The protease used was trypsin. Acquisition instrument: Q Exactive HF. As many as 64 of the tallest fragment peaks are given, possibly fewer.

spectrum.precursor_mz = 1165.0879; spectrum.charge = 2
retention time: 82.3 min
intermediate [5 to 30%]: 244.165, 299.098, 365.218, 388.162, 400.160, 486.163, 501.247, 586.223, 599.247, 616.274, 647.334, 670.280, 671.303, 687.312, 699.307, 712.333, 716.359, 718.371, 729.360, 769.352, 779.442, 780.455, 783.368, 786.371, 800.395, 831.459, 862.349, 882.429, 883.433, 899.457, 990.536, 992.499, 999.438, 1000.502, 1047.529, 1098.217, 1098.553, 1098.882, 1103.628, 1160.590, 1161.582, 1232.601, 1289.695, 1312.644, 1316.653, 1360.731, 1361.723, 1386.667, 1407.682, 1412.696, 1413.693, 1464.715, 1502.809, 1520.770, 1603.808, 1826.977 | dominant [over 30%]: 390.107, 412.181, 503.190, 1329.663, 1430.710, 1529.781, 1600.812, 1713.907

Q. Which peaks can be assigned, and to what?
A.
1329.663,y13
1430.710,y14
503.190,b4
1529.781,y15
1600.812,y16
390.107,b3
1713.907,y17
616.274,b5
800.395,b7
783.368,b7-NH3
831.459,y8
599.247,b5-NH3
718.371,y7
729.360,b6
647.334,y6
1413.693,y14-NH3
501.247,internal-NC(+57.02)LI
486.163,b4-NH3
1312.644,y13-NH3
388.162,internal-NC(+57.02)L
712.333,b6-NH3
1826.977,y18
899.457,b8
1000.502,b9
1232.601,y12
1161.582,y11
1047.529,y10
883.433,b8-NH3 13C
1412.696,y14-H2O
882.429,b8-NH3

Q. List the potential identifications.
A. DNC(+57.02)LILAVTPANTDLANSDALK - 0.98